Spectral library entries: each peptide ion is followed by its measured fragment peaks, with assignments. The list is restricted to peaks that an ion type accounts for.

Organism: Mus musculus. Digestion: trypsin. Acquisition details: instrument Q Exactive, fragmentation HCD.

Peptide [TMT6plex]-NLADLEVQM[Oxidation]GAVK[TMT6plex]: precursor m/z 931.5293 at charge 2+
230.1705;0.86 <cleaved tag>
316.2188;0.14 <a1>
344.2135;0.64 <b1>
376.2762;0.75 <y1>
429.3032;0.24 <a2>
457.2980;0.39 <b2>
475.3450;0.25 <y2>
528.3355;0.26 <b3>
546.3821;0.08 <y3>
603.4039;0.25 <y4>
626.3354;0.06 <b4-NH3>
643.3619;1.00 <b4>
686.4410;0.25 <y5-CH4SO>
756.4457;0.21 <b5>
814.4998;0.15 <y6-CH4SO>
857.4971;0.10 <a6>
885.4890;0.48 <b6>
899.5280;0.46 <prec-CH4SO^2+>
913.5685;0.16 <y7-CH4SO>
956.5607;0.05 <a7>
984.5578;0.20 <b7>
1042.6124;0.08 <y8-CH4SO>
1112.6158;0.09 <b8>
1155.6967;0.14 <y9-CH4SO>
1270.7250;0.05 <y10-CH4SO>
1341.7610;0.06 <y11-CH4SO>
Est. probability: 0.99

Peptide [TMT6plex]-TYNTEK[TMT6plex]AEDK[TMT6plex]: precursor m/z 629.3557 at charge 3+
230.1705;1.00 <cleaved tag>
303.2236;0.05 <a1>
331.2186;0.14 <b1>
376.2759;0.45 <y1>
491.3031;0.06 <y2>
620.3467;0.07 <y3>
691.3839;0.12 <y4>
698.3814;0.05 <b8^2+>
755.8911;0.07 <b9^2+>
756.3950;0.09 <b9^2+ 13C>
778.4194;0.06 <y9^2+>
838.4155;0.05 <b5>
Est. probability: 0.99

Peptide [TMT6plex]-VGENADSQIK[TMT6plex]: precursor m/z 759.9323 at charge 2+
230.1704;1.00 <cleaved tag>
301.2443;0.18 <a1>
329.2388;0.18 <b1>
376.2759;0.46 <y1>
386.2607;0.07 <b2>
487.3069;0.09 <a3>
489.3604;0.13 <y2>
515.3034;0.12 <b3>
629.3464;0.06 <b4>
704.4517;0.28 <y4>
751.4193;0.06 <prec-NH3^2+>
815.4103;0.28 <b6>
890.5124;0.06 <y6>
1030.5004;0.10 <b8>
1190.6222;0.06 <y9>
Est. probability: 0.99